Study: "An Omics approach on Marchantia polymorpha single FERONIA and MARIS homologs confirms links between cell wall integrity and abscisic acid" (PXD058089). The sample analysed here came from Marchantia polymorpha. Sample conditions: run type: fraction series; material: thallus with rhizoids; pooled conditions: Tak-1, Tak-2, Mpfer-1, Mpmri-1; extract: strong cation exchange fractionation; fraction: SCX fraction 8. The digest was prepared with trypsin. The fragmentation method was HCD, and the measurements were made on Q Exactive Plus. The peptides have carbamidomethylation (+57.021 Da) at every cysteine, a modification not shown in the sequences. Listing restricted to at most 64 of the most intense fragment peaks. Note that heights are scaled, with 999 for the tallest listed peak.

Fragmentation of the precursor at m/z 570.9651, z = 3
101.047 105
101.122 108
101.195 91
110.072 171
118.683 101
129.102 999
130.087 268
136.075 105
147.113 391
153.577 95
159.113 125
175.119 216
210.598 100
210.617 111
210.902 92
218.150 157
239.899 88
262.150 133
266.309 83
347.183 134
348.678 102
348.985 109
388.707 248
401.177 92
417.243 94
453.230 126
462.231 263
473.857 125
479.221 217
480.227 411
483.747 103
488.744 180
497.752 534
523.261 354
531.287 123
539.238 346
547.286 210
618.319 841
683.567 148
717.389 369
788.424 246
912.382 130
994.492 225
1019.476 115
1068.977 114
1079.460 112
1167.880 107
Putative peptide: KQEHLGTEAVSNGAAAK 0.99
PTMs: none; Mass error: +2.2 ppm; Cleavages seen: 9 of 16; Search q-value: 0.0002
Peak assignments: y1 +K 147.113, y2 +A 218.150, y5 +GAA 417.243, y6 +N 531.287, y7 +S 618.319, y8 +V 717.389, y9 +A 788.424, b4 523.261, b6 2+ +LG 347.183, b8 2+ +TE 462.231, b9 +A 994.492, b9 2+ 497.752, b10 2+ +V 547.286, y1-H2O 129.102, y1-NH3 130.087, b7-H2O 2+ 388.707, b8-H2O 2+ 453.230, b9-H2O 2+ 488.744, imm. H 110.072